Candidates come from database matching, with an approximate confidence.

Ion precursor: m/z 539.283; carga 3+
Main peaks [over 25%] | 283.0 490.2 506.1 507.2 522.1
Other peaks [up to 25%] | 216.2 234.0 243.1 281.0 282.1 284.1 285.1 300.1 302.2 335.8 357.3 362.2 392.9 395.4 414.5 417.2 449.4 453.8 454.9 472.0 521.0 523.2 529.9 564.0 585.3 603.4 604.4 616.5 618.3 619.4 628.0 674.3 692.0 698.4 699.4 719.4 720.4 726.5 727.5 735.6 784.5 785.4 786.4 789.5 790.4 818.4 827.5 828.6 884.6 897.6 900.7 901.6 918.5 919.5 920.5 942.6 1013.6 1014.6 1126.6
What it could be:
1) [+57.0215]-TTTELWLEKFYK [0.75]
2) anything else [0.25]
Precursor neutral mass: 1614.827 Da
Assignments: b6 2+ = 395.4, y6 2+ = 414.5, b4 = 490.2, y8 2+ = 564.0, b5 = 603.4, b5 iso1 = 604.4, b11 2+ = 735.6, b6 = 789.5, b6 iso1 = 790.4, y6 = 827.5, y8 = 1126.6

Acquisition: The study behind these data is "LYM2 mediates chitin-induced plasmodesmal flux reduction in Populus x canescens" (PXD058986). Sampled organism(s): Populus tremula x Populus alba. Experimental condition: strain: INRA 717-1B4; material: leaf; extract: chitin bead affinity pull-down, SDS-PAGE gel slice in-gel tryptic digest. Proteins were subjected to digestion with trypsin. Tandem mass spectra were obtained on LTQ Orbitrap Velos. Fragment masses are of low resolution, good to about 0.5 m/z.